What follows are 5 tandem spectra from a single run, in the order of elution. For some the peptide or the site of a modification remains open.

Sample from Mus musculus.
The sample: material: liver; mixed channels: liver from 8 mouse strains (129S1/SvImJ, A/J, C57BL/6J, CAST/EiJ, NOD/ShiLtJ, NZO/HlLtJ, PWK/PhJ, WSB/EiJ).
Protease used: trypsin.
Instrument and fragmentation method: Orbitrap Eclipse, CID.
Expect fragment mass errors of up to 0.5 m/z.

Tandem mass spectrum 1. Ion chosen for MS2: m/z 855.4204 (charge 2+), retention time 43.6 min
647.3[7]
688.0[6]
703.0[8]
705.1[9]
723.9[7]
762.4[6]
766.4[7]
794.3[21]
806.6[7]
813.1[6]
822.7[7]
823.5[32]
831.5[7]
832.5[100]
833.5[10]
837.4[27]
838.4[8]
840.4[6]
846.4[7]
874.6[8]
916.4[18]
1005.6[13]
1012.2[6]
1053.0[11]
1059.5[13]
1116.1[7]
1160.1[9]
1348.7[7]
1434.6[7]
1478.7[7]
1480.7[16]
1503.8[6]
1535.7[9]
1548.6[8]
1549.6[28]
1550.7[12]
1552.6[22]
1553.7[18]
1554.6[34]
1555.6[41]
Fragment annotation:
705.1  y(6)
762.4  y(7)
916.4  y(9)
1348.7  y(14)
647.3  b(5)
794.3  b(6)
1005.6  b(9)
1535.7  b(14)
766.4  a(6)
846.4  precursor-H2O 2+
Ranking: {"[TMTpro]-GGGGNFGPGPGS[Formyl]NFR": "35%"}

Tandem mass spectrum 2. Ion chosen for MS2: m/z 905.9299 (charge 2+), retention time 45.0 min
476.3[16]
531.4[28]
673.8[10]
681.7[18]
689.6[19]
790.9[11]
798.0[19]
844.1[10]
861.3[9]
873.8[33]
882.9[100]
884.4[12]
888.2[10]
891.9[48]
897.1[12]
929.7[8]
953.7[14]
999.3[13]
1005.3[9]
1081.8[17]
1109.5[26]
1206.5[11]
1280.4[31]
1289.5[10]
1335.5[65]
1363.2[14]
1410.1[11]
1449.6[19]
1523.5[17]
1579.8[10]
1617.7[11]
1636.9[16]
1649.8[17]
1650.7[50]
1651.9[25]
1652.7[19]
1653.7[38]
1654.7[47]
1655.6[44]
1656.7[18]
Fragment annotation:
531.4  y(4)
1109.5  y(9)
1335.5  y(11)
1449.6  y(12)
476.3  b(2)
1280.4  b(9)
1523.5  b(11)
1636.9  b(12)
897.1  precursor-H2O 2+
Ranking: {"[TMTpro]-GNPESS[Formyl]FNDENLR": "65%", "[TMTpro]-GNPES[Formyl]SFNDENLR": "20%"}

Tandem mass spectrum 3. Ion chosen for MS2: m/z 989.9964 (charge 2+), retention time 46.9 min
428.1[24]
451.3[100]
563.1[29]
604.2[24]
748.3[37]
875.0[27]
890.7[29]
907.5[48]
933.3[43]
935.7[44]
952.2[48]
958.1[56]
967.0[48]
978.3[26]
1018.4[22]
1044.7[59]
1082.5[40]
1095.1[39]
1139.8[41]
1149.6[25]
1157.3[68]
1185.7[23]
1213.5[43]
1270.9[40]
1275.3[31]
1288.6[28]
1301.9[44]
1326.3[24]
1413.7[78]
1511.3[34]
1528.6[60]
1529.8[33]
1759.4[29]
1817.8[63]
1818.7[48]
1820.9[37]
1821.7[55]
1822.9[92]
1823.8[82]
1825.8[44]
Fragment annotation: no assignments
Ranking: not identified

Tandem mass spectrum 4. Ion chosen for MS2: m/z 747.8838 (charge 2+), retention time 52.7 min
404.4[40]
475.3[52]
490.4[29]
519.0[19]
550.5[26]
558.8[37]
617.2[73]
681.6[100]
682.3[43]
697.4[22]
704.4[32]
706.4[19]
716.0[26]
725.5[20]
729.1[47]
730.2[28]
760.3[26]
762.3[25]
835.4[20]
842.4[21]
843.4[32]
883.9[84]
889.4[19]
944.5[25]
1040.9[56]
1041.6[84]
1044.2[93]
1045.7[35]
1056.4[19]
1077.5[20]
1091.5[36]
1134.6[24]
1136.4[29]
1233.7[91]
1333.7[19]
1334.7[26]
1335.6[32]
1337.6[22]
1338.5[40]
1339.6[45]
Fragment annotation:
519.0  y(5)
1091.5  y(10)
404.4  b(1)
760.3  b(4)
889.4  b(5)
1077.5  b(7)
1134.6  b(8)
1233.7  b(9)
490.4  a(2)
1334.7  a(10)
Ranking: {"[TMTpro]-VNLEESTGVEN": "90%"}
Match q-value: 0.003 | Species: Mus musculus

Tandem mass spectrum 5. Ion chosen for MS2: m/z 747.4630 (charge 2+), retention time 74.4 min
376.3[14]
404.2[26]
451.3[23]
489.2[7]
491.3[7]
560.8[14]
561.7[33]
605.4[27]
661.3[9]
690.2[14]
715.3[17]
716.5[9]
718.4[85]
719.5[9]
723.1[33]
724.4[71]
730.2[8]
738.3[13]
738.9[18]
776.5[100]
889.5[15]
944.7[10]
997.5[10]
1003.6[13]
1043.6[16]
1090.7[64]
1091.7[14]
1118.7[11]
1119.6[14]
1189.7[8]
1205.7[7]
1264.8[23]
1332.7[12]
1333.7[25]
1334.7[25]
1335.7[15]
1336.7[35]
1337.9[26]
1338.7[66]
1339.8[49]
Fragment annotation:
451.3  y(1)
776.5  y(4)
889.5  y(5)
1003.6  y(6)
1090.7  y(7)
404.2  b(1)
491.3  b(2)
605.4  b(3)
718.4  b(4)
1043.6  b(7)
376.3  a(1)
738.3  precursor-H2O 2+
719.5  b(4) isotope
1091.7  y(7) isotope
Ranking: {"[TMTpro]-VSNLPT[Formyl]VK[TMTpro]": "90%"}
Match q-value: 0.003 | Species: Mus musculus